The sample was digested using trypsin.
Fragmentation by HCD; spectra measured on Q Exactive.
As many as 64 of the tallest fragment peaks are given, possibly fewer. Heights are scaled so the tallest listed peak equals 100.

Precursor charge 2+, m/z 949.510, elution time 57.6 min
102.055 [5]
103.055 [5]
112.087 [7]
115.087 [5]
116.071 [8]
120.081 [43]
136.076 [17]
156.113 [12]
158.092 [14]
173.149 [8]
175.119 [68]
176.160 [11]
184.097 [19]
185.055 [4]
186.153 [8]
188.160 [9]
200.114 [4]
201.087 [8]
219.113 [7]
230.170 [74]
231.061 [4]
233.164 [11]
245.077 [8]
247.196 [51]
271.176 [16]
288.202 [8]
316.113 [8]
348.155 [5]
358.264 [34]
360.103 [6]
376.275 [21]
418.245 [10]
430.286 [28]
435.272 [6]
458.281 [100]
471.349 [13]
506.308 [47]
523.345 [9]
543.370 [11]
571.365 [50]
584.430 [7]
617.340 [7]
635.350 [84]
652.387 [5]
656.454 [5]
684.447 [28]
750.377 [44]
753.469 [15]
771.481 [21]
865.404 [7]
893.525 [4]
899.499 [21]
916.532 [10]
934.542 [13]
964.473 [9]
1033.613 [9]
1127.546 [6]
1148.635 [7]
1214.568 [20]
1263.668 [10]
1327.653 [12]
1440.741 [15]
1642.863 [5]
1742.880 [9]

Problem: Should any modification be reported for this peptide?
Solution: Yes (a TMT 6/10/11-plex tag on the N-terminus and succinylation on K1).

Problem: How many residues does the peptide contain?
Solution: The peptide has 13 residues.

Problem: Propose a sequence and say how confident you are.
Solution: (+229.16)-K(+100.02)LLSYVDDEAFIR
Chance of being right: 90%

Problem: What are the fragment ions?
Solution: 458.281 is b1 | 635.350 is y5 | 230.170 is whole tag | 175.119 is y1 | 571.365 is b2 | 506.308 is y4 | 750.377 is y6 | 120.081 is immonium F | 430.286 is a1 | 684.447 is b3 | 771.481 is b4 | 1214.568 is y10 | 136.076 is immonium Y | 271.176 is y2-NH3 | 753.469 is b4-H2O | 1440.741 is y12 | 158.092 is y1-NH3 | 934.542 is b5 | 1327.653 is y11 | 543.370 is a2 | 916.532 is b5-H2O | 418.245 is y3-NH3 | 1263.668 is b8 | 964.473 is y8 | 1033.613 is b6 | 201.087 is internal EA | 288.202 is y2 | 245.077 is internal DE | 316.113 is internal DEA | 219.113 is internal AF | 1148.635 is b7 | 617.340 is y5-H2O | 865.404 is y7 | 112.087 is immonium R-NH3 | 360.103 is internal DDE | 435.272 is y3 | 1127.546 is y9 | 348.155 is internal EAF | 656.454 is a3 | 102.055 is immonium E | 231.061 is internal DD